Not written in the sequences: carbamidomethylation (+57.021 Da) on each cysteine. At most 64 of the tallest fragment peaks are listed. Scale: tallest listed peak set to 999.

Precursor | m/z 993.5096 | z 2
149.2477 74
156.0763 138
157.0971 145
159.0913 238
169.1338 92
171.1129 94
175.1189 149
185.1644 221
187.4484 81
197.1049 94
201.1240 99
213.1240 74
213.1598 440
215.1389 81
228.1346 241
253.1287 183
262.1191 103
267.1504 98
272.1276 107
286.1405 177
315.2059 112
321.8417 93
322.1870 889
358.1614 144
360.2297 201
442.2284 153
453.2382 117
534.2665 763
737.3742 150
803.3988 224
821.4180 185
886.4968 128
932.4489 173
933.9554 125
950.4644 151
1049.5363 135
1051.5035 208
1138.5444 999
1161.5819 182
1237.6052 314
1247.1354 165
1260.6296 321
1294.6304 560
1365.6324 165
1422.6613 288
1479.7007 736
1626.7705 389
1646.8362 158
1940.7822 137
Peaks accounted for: 175.1189 [y1], 322.1870 [y2], 534.2665 [y4], 821.4180 [y7], 950.4644 [y8], 1051.5035 [y9], 1138.5444 [y10], 1237.6052 [y11], 1294.6304 [y12], 1422.6613 [y14], 1479.7007 [y15], 1626.7705 [y16], 213.1598 [b2], 360.2297 [b3], 803.3988 [y7-H2O], 932.4489 [y8-H2O], 185.1644 [a2], 157.0971 [internal-GV], 201.1240 [internal-SI], 228.1346 [internal-AGV], 262.1191 [internal-FGG]
Best hit: IVFFGGAGVSTESSIPDFR
Estimated confidence: 99%
Modified residues: none
Calculated mass: 1984.9894 Da
Precursor mass error: +7.7 ppm
Protein: NAD-dependent protein deacetylase (cobB, B0MBI7)
Protein positions: 17-35
Residues whose order the peaks leave open: I1-V2, G6-A7, S13-I15, P16-D17

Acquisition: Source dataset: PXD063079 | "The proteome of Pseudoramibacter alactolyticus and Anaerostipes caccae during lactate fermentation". The study's record names Anaerostipes caccae and Pseudoramibacter alactolyticus. The sample: material: cells; time: mid-exponential phase. The sample was digested using trypsin. The peptide ions were fragmented by HCD; the mass spectrometer was Q Exactive.